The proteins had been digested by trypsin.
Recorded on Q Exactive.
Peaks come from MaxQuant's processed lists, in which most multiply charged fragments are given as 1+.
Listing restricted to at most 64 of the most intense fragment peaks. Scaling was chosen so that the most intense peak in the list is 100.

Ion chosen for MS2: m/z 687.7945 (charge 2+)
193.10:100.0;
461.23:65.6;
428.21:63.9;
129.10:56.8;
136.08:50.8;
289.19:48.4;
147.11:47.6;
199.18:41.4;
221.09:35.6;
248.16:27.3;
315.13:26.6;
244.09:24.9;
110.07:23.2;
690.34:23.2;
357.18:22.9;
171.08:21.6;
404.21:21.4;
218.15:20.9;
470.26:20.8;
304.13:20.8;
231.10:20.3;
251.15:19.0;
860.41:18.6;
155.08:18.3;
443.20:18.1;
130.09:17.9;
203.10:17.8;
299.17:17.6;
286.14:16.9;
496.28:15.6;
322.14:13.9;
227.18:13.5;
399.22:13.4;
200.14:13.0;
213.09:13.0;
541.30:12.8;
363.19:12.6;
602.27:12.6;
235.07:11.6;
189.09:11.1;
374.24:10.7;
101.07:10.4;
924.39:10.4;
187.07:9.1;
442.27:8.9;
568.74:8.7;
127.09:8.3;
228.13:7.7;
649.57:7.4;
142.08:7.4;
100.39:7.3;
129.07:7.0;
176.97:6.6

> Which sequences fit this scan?
GYTESM(ox)AQQDTK
Match confidence: 99%

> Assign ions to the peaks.
a2 at 193.10, y1-H2O at 129.10, imm(Y) at 136.08, y1 at 147.11, b2 at 221.09, y2 at 248.16, y6 at 690.34, b3-H2O at 304.13, y8-CH4SO at 860.41, y1-NH3 at 130.09, b3 at 322.14, y3 at 363.19, y5-NH3 at 602.27, imm(Q) at 101.07, y8 at 924.39, y10-H2O(2+) at 568.74

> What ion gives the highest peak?
The peak at m/z 193.10 is assigned to a2, which represents the first 2 residues (GY), charge 1+, minus CO.

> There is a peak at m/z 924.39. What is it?
m/z 924.39 = y8; the last 8 residues (SMAQQDTK), charge 1+.